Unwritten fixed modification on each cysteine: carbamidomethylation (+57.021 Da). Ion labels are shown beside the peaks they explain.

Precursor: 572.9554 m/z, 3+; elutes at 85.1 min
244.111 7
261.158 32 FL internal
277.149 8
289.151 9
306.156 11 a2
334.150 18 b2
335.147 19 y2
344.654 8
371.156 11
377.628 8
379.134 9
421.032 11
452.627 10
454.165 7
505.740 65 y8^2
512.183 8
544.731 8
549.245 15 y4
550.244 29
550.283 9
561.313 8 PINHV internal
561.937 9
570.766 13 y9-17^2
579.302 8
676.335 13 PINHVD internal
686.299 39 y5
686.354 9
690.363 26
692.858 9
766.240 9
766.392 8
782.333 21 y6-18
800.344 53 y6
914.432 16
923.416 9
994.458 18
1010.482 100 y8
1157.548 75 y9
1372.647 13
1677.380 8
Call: WFLIFPINHVDCR
ID confidence: 0.99
Also possible: none
Formula: C82H117N21O18S; Calculated mass: 1715.8606 Da; Precursor error: -9.5 ppm; Matched intensity: 63%; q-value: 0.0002; Source protein: Complement component C7 (c7a, A0A8C9X028); Position in protein: 337-349; Order taken from the database: W1-F2, P6-I7, V10-D11, C12-R13

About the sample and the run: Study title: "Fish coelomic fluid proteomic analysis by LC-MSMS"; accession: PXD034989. Enzyme: trypsin. Instrument of acquisition: timsTOF Pro.